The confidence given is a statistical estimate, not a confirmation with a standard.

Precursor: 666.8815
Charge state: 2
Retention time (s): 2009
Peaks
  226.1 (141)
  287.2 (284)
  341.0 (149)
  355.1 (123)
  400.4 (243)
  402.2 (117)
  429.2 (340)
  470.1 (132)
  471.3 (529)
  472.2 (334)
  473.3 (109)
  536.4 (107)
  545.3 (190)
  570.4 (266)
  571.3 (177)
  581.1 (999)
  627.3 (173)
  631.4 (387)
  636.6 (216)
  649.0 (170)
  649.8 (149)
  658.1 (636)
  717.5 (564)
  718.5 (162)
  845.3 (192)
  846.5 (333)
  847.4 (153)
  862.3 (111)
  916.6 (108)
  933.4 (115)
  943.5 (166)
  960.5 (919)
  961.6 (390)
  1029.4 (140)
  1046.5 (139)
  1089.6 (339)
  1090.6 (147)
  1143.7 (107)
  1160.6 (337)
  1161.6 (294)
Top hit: ATAENEFVALK[+6.0201]K[+6.0201] (confidence 0.99)
Modifications: a heavy SILAC label on K11 and a heavy SILAC label on K12 | Error: -0.2 ppm | Explained intensity: 81% | Bond coverage: 10 of 11 | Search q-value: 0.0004 | Observed mass: 1331.748 Da
Identified fragments:
  287.2 y2
  400.4 y3
  471.3 y4
  570.4 y5
  717.5 y6
  846.5 y7
  960.5 y8
  1089.6 y9
  545.3 y9++
  1160.6 y10
  581.1 y10++
  631.4 y11++
  862.3 b8
  933.4 b9
  1046.5 b10
  943.5 y8-NH3
  536.4 y9-H2O++
  1143.7 y10-NH3
  226.1 b3-H2O
  355.1 b4-H2O
  470.1 b5-NH3
  845.3 b8-NH3
  1029.4 b10-NH3
  658.1 precursor-H2O++
  718.5 y6 iso1
  847.4 y7 iso1
  961.6 y8 iso1
  1090.6 y9 iso1
  1161.6 y10 iso1

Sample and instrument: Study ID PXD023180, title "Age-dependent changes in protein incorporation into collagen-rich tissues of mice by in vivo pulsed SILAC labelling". The material is from Mus musculus. Recorded for this sample: treatment: pulsed SILAC heavy lysine diet. The peptides come from proteins digested with trypsin. Fragmentation: CID. MS2 resolution: low (0.5 m/z tolerance).